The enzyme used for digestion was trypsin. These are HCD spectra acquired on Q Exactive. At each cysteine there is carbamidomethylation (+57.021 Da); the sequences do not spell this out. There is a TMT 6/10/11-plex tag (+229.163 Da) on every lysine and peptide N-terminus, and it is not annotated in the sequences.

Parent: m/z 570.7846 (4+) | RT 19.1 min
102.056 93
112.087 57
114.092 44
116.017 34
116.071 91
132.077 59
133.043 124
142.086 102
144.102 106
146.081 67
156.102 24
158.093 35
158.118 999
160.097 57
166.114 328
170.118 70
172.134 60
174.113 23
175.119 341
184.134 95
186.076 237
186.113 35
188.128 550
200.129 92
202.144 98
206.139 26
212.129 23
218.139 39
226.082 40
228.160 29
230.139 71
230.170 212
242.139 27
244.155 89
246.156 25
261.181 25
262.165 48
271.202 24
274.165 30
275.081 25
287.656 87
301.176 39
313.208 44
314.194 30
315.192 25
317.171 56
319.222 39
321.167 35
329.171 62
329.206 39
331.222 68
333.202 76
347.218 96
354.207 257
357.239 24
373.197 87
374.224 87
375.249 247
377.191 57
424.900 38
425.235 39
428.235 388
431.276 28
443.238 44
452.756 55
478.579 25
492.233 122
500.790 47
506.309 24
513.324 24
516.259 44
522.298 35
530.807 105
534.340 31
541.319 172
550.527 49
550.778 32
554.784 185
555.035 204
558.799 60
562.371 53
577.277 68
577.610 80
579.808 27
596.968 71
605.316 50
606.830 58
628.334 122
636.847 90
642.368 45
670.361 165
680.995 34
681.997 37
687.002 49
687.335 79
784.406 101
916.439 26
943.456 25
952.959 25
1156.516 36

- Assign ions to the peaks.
  102.056 [imm E] | 112.087 [imm R-NH3] | 133.043 [imm C(cam)] | 158.093 [y1-NH3] | 166.114 [y2++] | 175.119 [y1] | 230.170 [cleaved tag] | 287.656 [y4++] | 313.208 [y2-H2O] | 314.194 [y2-NH3] | 331.222 [y2] | 354.207 [y6+++] | 424.900 [y8+++] | 425.235 [y8+++ iso1] | 428.235 [b2-CH4SO] | 443.238 [y3-NH3] | 492.233 [b2] | 516.259 [y10+++] | 522.298 [y6-NH3++] | 530.807 [y6++] | 541.319 [b3-CH4SO] | 554.784 [prec-CH4SO++++] | 555.035 [prec-CH4SO++++ iso1] | 579.808 [y7-NH3++] | 596.968 [y12+++] | 605.316 [b3] | 628.334 [y8-NH3++] | 636.847 [y8++] | 670.361 [b4-CH4SO] | 784.406 [b5-CH4SO] | 943.456 [y13-H2O++] | 1156.516 [b8-CH4SO]

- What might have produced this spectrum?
  M[Oxidation]DLENCPDKENERR (confidence 99%)

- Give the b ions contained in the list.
  b2 and b3.

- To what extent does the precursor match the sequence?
  The error is +2.3 ppm, given a calculated m/z of 570.7833.

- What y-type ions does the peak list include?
  y1, y2, y4, y6, y8, y10 and y12.